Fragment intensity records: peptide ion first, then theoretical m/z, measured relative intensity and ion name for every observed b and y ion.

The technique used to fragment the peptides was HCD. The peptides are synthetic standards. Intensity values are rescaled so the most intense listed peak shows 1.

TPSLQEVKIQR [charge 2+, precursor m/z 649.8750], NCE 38
175.119=0.33 y1
199.108=0.49 b2
286.140=0.23 b3
303.178=0.18 y2
399.224=0.06 b4
416.262=0.30 y3
442.248=0.20 b8^2
450.767=0.03 y7^2
507.309=0.09 y8^2
544.357=0.42 y4
550.825=0.17 y9^2
599.351=0.32 y10^2
643.425=0.46 y5
772.468=0.79 y6
883.488=0.23 b8
900.526=1.00 y7
1013.610=0.38 y8
1100.642=0.62 y9
1197.695=0.05 y10

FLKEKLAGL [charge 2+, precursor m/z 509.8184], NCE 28
132.102=0.07 y1
189.123=0.16 y2
260.160=0.06 y3
261.160=0.24 b2
373.245=0.03 y4
379.742=0.53 y7^2
380.242=0.17 b6^2
389.255=0.02 b3
415.760=0.13 b7^2
436.284=0.34 y8^2
444.271=0.07 b8^2
501.340=0.11 y5
518.297=0.06 b4
630.382=0.37 y6
646.392=0.03 b5
758.477=1.00 y7
759.476=0.40 b6
830.513=0.11 b7
871.561=0.10 y8
887.535=0.03 b8

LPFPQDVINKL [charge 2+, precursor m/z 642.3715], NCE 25
132.102=0.04 y1
211.144=0.34 b2
260.197=0.20 y2
358.213=0.40 b3
374.240=0.18 y3
455.265=0.03 b4
463.769=0.20 y8^2
487.324=0.07 y4
537.303=0.60 y9^2
576.824=0.08 b10^2
583.324=0.05 b5
585.830=1.00 y10^2
698.351=0.16 b6
701.419=0.05 y6
797.419=0.30 b7
829.478=0.03 y7
910.503=0.54 b8
926.531=0.93 y8
1024.546=0.36 b9
1073.599=0.34 y9
1152.641=0.04 b10
1170.652=0.08 y10

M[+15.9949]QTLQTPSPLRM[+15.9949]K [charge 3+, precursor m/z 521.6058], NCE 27
147.113=0.09 y1
276.101=0.31 b2
330.697=0.17 y5^2
374.213=0.04 y6^2
377.149=0.13 b3
422.739=0.63 y7^2
450.249=0.03 y3
473.263=0.35 y8^2
490.233=0.12 b4
537.292=0.20 y9^2
563.333=0.03 y4
593.834=0.32 y10^2
618.292=0.20 b5
644.358=1.00 y11^2
660.386=0.38 y5
708.387=0.14 y12^2
719.339=0.12 b6
747.418=0.13 y6
844.471=0.50 y7
945.519=0.11 y8
1073.577=0.03 y9

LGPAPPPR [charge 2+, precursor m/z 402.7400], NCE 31
175.119=0.29 y1
269.161=0.05 y5^2
272.172=0.01 y2
369.224=0.13 y3
466.277=0.47 y4
537.314=1.00 y5

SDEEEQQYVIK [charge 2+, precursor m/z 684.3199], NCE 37
147.113=0.75 y1
203.066=1.00 b2
260.197=0.67 y2
332.109=0.34 b3
359.265=0.32 y3
461.151=0.10 b4
522.329=0.38 y4
590.194=0.05 b5
650.387=0.17 y5
718.253=0.02 b6
778.446=0.14 y6
846.311=0.02 b7
907.488=0.20 y7
1009.375=0.01 b8
1036.531=0.13 y8
1165.573=0.05 y9

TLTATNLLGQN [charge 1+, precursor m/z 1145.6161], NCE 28
215.139=0.05 b2
261.119=0.05 y2
316.187=0.06 b3
318.141=0.07 y3
387.224=0.09 b4
431.225=0.14 y4
488.271=0.11 b5
544.309=0.16 y5
602.314=0.24 b6
658.352=0.10 y6
715.398=1.00 b7
759.400=0.06 y7
828.483=0.32 b8
830.437=0.04 y8
885.504=0.10 b9
931.484=0.04 y9
1013.563=0.08 b10

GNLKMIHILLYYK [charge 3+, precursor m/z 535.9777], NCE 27
147.113=0.83 y1
172.072=0.31 b2
310.176=0.30 y2
397.721=1.00 b7^2
454.263=0.62 b8^2
473.239=0.14 y3
475.279=0.30 y7^2
510.805=0.30 b9^2
567.347=0.38 b10^2
586.324=0.34 y4
597.341=0.31 y9^2
648.878=0.16 b11^2
657.375=0.40 b6
661.389=0.48 y10^2
699.408=0.89 y5
717.931=0.35 y11^2
794.434=0.54 b7
812.492=0.67 y6

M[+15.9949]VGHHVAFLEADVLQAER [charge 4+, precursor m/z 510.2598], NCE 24
175.119=0.04 y1
252.132=0.01 y4^2
304.162=0.04 y2
308.674=0.08 y5^2
374.682=0.01 b7^2
375.199=0.20 y3
448.216=0.04 b8^2
503.257=0.46 y4
504.758=0.06 b9^2
555.280=0.01 b15^3
569.279=0.18 b10^2
604.798=0.10 b11^2
616.341=0.20 y5
662.311=1.00 b12^2
677.319=0.01 b6
711.845=0.19 b13^2
715.410=0.02 y6
748.356=0.02 b7
895.424=0.02 b8
1008.508=0.02 b9
1323.615=0.02 b12

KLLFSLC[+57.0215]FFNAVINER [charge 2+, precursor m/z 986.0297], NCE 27
175.119=0.40 y1
355.270=0.27 b3
418.204=0.34 y3
702.455=0.34 b6
815.437=0.37 y7
962.505=0.41 y8
1109.574=0.48 y9
1269.604=1.00 y10
1440.771=0.37 b12
1469.721=0.85 y12
1616.789=0.44 y13
1729.873=0.30 y14

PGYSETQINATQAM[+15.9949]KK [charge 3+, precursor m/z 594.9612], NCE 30
147.113=0.21 y1
155.081=0.47 b2
318.145=0.21 b3
361.697=0.20 y6^2
422.243=0.11 y3
454.237=0.28 y8^2
493.280=0.15 y4
534.219=0.42 b5
621.339=0.22 y5
722.387=0.43 y6
733.369=0.42 y13^2
763.326=0.64 b7
793.424=0.42 y7
814.901=0.33 y14^2
843.412=0.74 y15^2
876.410=0.32 b8
907.467=1.00 y8
1020.551=0.22 y9

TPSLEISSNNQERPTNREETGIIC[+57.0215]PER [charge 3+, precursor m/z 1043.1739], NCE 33
175.119=0.09 y1
199.108=0.03 b2
286.140=0.02 b3
399.224=0.01 b4
401.214=0.02 y3
528.266=0.03 b5
561.245=0.01 y4
674.329=0.01 y5
680.338=0.01 y11^2
737.359=0.01 y12^2
836.410=0.04 y14^2
914.460=0.02 y15^2
945.482=0.02 y8
1027.499=0.02 b18^2
1043.500=1.00 b10
1092.020=0.02 b19^2
1300.602=0.01 b12
1300.628=0.01 y22^2
1456.703=0.02 b13
1477.201=0.01 b26^2

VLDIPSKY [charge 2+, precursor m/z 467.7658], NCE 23
182.081=0.03 y1
213.160=0.44 b2
310.176=0.03 y2
328.187=0.33 b3
361.690=0.01 y6^2
397.208=0.02 y3
418.232=0.03 y7^2
441.271=0.10 b4
494.261=0.71 y4
538.324=0.01 b5
607.345=0.15 y5
625.356=0.01 b6
722.372=1.00 y6
753.451=0.02 b7
835.456=0.16 y7